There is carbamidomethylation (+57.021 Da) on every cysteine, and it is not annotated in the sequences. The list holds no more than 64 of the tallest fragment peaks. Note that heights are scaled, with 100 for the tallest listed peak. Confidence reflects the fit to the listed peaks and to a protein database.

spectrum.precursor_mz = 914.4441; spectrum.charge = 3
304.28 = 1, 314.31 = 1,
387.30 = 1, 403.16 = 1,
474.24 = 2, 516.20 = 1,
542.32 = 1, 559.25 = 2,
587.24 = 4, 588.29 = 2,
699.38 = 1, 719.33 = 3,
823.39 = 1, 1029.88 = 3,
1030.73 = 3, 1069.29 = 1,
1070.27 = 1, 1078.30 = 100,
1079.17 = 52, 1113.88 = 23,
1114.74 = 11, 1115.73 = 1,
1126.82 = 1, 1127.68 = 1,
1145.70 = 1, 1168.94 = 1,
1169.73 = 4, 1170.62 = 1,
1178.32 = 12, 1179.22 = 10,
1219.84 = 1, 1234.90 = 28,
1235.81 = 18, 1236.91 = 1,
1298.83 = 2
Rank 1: LCLEAPPMDLFMEGLHQVVAADER
Confidence: probable, 90%
PTMs: only the fixed ones | Chemical formula: C119H189N31O37S3 | Error: +3.0 ppm | Share of listed intensity explained: 57% | Cleavages seen: 5 of 23 | From protein: branched-chain-amino-acid transaminase (B9G79_13015, A0A1Z3NAC8) | Position in protein: 101-124 | Protein's organism: Bdellovibrio bacteriovorus
Explained peaks:
304.28 = 1 <n/a>, 314.31 = 1 <n/a>,
387.30 = 1 <n/a>, 403.16 = 1 <n/a>,
474.24 = 2 <n/a>, 516.20 = 1 <n/a>,
542.32 = 1 <n/a>, 559.25 = 2 <n/a>,
587.24 = 4 <b5>, 588.29 = 2 <b5 M+1>,
699.38 = 1 <n/a>, 719.33 = 3 <n/a>,
823.39 = 1 <n/a>, 1029.88 = 3 <y18++>,
1030.73 = 3 <n/a>, 1069.29 = 1 <n/a>,
1070.27 = 1 <n/a>, 1078.30 = 100 <y19++>,
1079.17 = 52 <n/a>, 1113.88 = 23 <y20++>,
1114.74 = 11 <n/a>, 1115.73 = 1 <n/a>,
1126.82 = 1 <n/a>, 1127.68 = 1 <n/a>,
1145.70 = 1 <n/a>, 1168.94 = 1 <n/a>,
1169.73 = 4 <n/a>, 1170.62 = 1 <n/a>,
1178.32 = 12 <y21++>, 1179.22 = 10 <n/a>,
1219.84 = 1 <n/a>, 1234.90 = 28 <y22++>,
1235.81 = 18 <n/a>, 1236.91 = 1 <n/a>,
1298.83 = 2 <n/a>

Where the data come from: Recorded for this sample: organism: Bdellovibrio bacteriovorus; material: cells; extract: sucrose gradient top fraction (soluble cytosolic proteins); method: LTQ Orbitrap Velos, CID, 120 min stepped gradient. The peptides come from proteins digested with trypsin. Fragmentation by CID. Fragment m/z values are accurate only to about 0.5.